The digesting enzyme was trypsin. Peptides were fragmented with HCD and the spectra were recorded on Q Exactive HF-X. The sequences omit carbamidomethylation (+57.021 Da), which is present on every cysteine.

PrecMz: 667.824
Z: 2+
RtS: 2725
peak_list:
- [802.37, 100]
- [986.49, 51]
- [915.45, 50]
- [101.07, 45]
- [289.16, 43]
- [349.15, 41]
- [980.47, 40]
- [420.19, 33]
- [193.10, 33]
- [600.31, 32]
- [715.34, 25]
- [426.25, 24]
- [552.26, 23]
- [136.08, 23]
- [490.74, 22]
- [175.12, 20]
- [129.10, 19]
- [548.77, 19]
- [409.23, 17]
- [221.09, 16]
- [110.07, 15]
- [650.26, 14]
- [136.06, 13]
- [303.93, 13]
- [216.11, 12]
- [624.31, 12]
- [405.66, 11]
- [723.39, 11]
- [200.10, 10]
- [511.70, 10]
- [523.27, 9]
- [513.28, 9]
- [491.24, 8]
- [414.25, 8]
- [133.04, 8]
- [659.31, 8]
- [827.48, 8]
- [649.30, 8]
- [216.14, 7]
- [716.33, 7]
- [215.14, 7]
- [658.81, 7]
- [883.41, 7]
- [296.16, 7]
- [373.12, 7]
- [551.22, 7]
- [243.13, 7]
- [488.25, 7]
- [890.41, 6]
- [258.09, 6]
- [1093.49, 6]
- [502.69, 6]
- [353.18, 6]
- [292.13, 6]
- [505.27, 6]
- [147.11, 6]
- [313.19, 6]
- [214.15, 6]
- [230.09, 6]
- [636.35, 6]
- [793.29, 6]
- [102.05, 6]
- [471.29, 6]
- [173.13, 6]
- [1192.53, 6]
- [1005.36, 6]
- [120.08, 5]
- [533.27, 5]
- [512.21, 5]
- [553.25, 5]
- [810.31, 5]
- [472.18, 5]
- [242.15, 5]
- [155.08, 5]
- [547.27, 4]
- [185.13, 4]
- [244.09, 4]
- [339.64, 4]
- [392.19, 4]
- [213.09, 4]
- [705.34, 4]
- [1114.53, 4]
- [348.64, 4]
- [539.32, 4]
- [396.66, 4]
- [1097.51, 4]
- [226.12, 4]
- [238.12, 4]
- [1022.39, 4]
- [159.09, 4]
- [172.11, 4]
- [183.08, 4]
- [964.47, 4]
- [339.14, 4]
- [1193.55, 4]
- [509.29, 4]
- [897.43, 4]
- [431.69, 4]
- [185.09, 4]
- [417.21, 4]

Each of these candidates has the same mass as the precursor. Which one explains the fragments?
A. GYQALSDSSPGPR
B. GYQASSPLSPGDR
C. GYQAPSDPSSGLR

GYQALSDSSPGPR, choice A. Matched b and y ions stand at 12 for A, 6 for B and 6 for C.

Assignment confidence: high
Assignments: imm(Q) 101.07, imm(Y) 136.08, PG internal 155.08, y1 175.12, SP internal 185.09, AL internal 185.13, a2 193.10, QA internal 200.10, b2 221.09, YQ internal 292.13, QAL internal 313.19, b3 349.15, a4 392.19, b4 420.19, y4 426.25, y5 513.28, b5 533.27, y11-H2O^2 548.77, y6 600.31, precursor-NH3^2 659.31, y7 715.34, y8 802.37, y9 915.45, y10 986.49